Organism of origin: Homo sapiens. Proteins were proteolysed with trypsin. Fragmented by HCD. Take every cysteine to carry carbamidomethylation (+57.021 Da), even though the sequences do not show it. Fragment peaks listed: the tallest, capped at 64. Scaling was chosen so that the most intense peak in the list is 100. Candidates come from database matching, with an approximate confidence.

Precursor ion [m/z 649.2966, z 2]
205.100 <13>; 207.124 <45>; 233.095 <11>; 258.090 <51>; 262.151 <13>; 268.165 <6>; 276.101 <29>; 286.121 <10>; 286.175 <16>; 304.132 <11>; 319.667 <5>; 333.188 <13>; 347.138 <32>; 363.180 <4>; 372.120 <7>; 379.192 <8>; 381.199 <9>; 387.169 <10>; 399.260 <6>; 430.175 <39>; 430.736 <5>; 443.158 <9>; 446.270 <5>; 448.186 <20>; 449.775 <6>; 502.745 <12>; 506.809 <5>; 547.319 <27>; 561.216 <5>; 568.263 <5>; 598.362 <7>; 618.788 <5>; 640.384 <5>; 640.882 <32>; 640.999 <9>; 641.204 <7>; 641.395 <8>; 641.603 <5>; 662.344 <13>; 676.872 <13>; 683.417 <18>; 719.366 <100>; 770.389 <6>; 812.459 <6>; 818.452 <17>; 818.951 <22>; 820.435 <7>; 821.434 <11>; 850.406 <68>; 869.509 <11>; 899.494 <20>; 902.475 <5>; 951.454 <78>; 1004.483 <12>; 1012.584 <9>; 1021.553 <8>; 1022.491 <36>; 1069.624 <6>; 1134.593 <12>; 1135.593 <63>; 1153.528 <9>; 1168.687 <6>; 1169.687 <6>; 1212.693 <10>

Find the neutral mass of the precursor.
A neutral mass of 1296.579 Da follows from (m/z − 1.00728) × 2.

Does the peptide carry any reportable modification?
Yes, it carries carbamylation on the N-terminus.

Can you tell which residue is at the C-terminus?
It is arginine (R).

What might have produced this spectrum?
* [Carbamyl]-TMATMGDTLASR | very high, 99%

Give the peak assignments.
262.151 is y(2) +SR, 333.188 is y(3) +A, 446.270 is y(4) +L, 547.319 is y(5) +T, 662.344 is y(6) +D, 719.366 is y(7) +G, 850.406 is y(8) +M, 951.454 is y(9) +T, 1022.491 is y(10) +A, 1153.528 is y(11) +M, 276.101 is b(2) +[Carbamyl]-TM, 347.138 is b(3) +A, 448.186 is b(4) +T, 1004.483 is y(10)-H2O, 502.745 is y(10)-H2O^2+, 568.263 is y(11)-H2O^2+, 258.090 is b(2)-H2O, 430.175 is b(4)-H2O, 561.216 is b(5)-H2O, 205.100 is TM-CO internal, 233.095 is TM internal, 268.165 is TLA-H2O internal, 286.121 is MAT-H2O internal, 286.175 is TLA internal, 304.132 is MAT internal

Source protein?
Protein transport protein Sec16A (SEC16A, O15027), residues 1722 to 1733.